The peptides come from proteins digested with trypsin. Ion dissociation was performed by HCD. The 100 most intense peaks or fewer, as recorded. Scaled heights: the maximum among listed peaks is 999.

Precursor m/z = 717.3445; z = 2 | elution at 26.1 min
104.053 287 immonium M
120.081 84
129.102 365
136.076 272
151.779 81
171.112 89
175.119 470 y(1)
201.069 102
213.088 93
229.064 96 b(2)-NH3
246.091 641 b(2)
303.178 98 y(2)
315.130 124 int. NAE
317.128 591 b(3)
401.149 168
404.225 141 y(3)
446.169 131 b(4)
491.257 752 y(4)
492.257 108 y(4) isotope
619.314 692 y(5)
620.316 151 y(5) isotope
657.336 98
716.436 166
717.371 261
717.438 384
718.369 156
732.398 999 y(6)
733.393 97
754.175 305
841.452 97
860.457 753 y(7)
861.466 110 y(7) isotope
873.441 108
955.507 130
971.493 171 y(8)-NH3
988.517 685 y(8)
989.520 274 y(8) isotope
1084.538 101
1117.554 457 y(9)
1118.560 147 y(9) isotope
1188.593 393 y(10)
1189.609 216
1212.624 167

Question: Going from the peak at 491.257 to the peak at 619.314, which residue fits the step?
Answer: The peaks are 128.057 apart, matching glutamine (Q) with residue mass 128.059.

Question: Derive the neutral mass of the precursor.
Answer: 1432.674 Da, which is the difference m/z − 1.00728 multiplied by 2.

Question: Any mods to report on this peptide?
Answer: No modification to report.

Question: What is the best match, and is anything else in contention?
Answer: MNAEQQLQSTQR (almost certain)

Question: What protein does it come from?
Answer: TRAF3-interacting JNK-activating modulator (TRAF3IP3, Q9Y228, Homo sapiens), residues 295 to 306.

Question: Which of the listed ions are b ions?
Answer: b2, b3 and b4.